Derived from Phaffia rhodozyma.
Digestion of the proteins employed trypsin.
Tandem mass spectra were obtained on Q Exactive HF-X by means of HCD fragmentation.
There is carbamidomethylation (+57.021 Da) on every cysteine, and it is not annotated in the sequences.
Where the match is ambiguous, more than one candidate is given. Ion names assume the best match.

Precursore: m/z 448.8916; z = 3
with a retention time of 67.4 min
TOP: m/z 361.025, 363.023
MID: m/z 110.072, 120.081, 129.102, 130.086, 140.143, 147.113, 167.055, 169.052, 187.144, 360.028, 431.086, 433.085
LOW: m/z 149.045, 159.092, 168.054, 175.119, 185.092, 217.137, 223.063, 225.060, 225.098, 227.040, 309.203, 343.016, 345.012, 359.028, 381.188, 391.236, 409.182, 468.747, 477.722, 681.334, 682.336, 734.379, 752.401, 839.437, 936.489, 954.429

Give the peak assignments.
y1 +K	147.113
y3 +MI	391.236
y6 +FVD	752.401
y7 +S	839.437
y8 +P	936.489
y8++	468.747
b2 +PS	185.092
b4 +SH	409.182
b9	954.429
b9++	477.722
y1-H2O	129.102
y1-NH3	130.086
a4	381.188
H immonium	110.072
F immonium	120.081

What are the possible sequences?
PSSHPSFVDMIK (prob. 99%)